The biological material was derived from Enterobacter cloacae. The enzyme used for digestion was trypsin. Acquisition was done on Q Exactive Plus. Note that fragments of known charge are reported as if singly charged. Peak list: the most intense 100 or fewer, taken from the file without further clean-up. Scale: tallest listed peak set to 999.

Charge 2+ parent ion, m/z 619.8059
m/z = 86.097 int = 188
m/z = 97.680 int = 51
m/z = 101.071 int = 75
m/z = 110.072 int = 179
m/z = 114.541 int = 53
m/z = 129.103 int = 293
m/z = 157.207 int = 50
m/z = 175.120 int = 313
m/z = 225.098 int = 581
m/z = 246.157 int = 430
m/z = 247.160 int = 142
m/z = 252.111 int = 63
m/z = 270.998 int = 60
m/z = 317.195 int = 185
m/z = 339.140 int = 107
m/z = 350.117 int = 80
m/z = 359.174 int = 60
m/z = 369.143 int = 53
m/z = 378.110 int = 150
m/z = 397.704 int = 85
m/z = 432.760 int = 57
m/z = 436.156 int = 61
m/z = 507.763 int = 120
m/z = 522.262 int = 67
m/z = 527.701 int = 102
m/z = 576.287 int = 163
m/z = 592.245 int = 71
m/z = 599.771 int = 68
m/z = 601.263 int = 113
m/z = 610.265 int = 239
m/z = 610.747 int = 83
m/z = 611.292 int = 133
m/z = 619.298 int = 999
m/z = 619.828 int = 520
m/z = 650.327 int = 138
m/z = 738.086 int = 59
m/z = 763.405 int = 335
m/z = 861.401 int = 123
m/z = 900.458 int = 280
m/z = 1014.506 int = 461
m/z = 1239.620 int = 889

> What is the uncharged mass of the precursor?
Take the m/z, subtract 1.00728, multiply what remains by 2, and you get 1237.597 Da.

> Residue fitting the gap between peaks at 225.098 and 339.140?
Measured gap 114.042 versus residue mass 114.043: a match to asparagine (N).

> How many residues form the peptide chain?
The peptide is 10 residues long.

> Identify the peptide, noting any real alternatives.
1. SHNHLQFEAR | secure

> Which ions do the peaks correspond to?
225.098 b2 | 1014.506 y8 | 246.157 y2 | 763.405 y6 | 175.120 y1 | 900.458 y7 | 86.097 Imm-L/I | 110.072 Imm-H | 576.287 y9(2+) | 247.160 y2 isotope | 650.327 y5 | 611.292 parent-17(2+) | 507.763 y8(2+) | 339.140 b3 | 101.071 Imm-Q | 522.262 y4 | 252.111 internal-HN | 359.174 b6(2+)

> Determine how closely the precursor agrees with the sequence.
The m/z should be 619.8049 in theory, so the error is +1.6 ppm.

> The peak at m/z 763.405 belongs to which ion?
Peak m/z 763.405 -> y6: the last 6 residues (LQFEAR), charge 1+.